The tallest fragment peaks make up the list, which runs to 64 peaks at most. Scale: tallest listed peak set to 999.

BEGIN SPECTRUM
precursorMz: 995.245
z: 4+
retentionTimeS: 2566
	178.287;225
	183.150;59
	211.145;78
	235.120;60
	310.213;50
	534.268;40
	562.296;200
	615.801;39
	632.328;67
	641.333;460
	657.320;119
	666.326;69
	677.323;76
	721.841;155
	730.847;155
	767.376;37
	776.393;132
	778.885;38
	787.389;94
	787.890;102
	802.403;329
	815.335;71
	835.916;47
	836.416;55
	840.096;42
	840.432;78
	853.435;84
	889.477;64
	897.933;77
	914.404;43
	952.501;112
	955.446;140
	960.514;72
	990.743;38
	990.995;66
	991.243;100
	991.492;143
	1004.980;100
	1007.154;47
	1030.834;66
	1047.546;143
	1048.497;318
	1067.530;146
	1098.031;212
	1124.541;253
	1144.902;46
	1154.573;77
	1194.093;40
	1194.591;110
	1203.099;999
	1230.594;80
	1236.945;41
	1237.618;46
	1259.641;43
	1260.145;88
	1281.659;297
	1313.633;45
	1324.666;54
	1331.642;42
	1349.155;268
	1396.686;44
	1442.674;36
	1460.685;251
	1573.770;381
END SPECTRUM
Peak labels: 562.296 (y_5); 677.323 (y_6 +D); 776.393 (y_7 +V); 889.477 (y_8 +I); 960.514 (y_9 +A); 1047.546 (y_10 +S); 1281.659 (y_12 +PH); 641.333 (y_12^2+); 1396.686 (y_13 +D); 767.376 (y_14^2+ +H); 897.933 (y_16^2+ +FN); 955.446 (y_17^2+ +D); 1004.980 (y_18^2+ +V); 1048.497 (y_19^2+ +S); 1098.031 (y_20^2+ +V); 1154.573 (y_21^2+ +L); 1203.099 (y_22^2+ +P); 802.403 (y_22^3+); 1259.641 (y_23^2+ +L); 840.096 (y_23^3+); 1144.902 (y_31^3+); 853.435 (b_9); 952.501 (b_10 +V); 1067.530 (b_11 +D); 534.268 (b_11^2+); 1230.594 (b_12 +Y); 615.801 (b_12^2+); 1331.642 (b_13 +T); 666.326 (b_13^2+); 1460.685 (b_14 +E); 730.847 (b_14^2+); 1573.770 (b_15 +L); 787.389 (b_15^2+); 835.916 (b_16^2+ +P); 1349.155 (b_25^2+); 632.328 (y_12-18^2+); 1194.093 (y_22-18^2+); 1194.591 (y_22-17^2+); 1313.633 (b_13-18); 657.320 (b_13-18^2+); 1442.674 (b_14-18); 721.841 (b_14-18^2+); 990.743 (p-18^4+); 990.995 (p-17^4+); 183.150 (internal-LP-28); 211.145 (internal-LP); 235.120 (internal-PH); 310.213 (internal-PLV); 787.890 (b_15^2+ 13C); 836.416 (b_16^2+ 13C); 840.432 (y_23^3+ 13C); 991.243 (p-17^4+ 13C); 991.492 (p-17^4+ 13C2); 1260.145 (y_23^2+ 13C)
Peptide: AAQGAFHGIVDYTELPLVSVDFNHDPHSAIVDGTQTR - 0.99
Share of listed intensity explained: 89%
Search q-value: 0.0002
Protein match: D-erythrose-4-phosphate dehydrogenase (epd, P0A9B8)
Position in protein: 267-303
Organism: Escherichia coli
Neutral mass: 3976.951 Da

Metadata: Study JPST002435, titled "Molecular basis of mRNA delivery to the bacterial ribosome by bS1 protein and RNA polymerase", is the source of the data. The sample comes from Escherichia coli. Sample conditions: fraction: peptide SEC fraction 6. Enzyme used for proteolysis: trypsin. These are HCD spectra acquired on Orbitrap Fusion Lumos.